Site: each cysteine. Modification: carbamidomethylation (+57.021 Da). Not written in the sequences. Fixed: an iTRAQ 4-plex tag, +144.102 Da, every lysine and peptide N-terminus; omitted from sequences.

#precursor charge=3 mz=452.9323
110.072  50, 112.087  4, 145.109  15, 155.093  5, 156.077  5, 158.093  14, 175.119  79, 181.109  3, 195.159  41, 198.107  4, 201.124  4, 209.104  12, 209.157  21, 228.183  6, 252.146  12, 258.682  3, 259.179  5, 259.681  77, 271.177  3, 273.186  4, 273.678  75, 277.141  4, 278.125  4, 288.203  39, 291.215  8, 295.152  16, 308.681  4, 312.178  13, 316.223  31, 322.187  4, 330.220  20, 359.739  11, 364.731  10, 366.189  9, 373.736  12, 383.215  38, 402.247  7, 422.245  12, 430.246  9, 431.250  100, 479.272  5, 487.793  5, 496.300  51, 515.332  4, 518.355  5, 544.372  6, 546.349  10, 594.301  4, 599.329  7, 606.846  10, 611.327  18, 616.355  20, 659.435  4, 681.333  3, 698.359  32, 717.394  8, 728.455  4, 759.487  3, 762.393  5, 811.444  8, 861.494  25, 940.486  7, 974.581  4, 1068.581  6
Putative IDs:
  KELSDIAHR (very strong)
Elemental formula: C53[13C]6H101N17[15N]2O17
Monoisotopic mass: 1355.7765 Da
Matched intensity: 66%
Cleavages seen: 8 of 8
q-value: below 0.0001
Precursor neutral mass: 1355.775 Da
Residues whose order the peaks leave open: none
Matched peaks: 110.072 [immonium H], 112.087 [immonium R-17], 145.109 [tag ion], 158.093 [y1-17], 175.119 [y1], 181.109 [internal AH-28], 201.124 [internal LS], 209.104 [internal AH], 209.157 [b1(2+)], 273.678 [b2(2+)], 295.152 [y2-17], 312.178 [y2], 322.187 [internal IAH], 330.220 [b3(2+)], 364.731 [b4-18(2+)], 366.189 [y3-17], 373.736 [b4(2+)], 383.215 [y3], 422.245 [b5-18(2+)], 431.250 [b5(2+)], 479.272 [y4-17], 487.793 [b6(2+)], 496.300 [y4], 518.355 [a2], 546.349 [b2], 594.301 [y5-17], 611.327 [y5], 659.435 [b3], 681.333 [y6-17], 698.359 [y6], 728.455 [b4-18], 811.444 [y7], 861.494 [b5], 940.486 [y8], 974.581 [b6]

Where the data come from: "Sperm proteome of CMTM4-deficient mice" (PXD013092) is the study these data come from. The sample comes from Mus musculus. Sample details: material: sperm; itraq mix: Cmtm4 knockout and wild type. Enzyme used for proteolysis: trypsin. Data acquired on Q Exactive.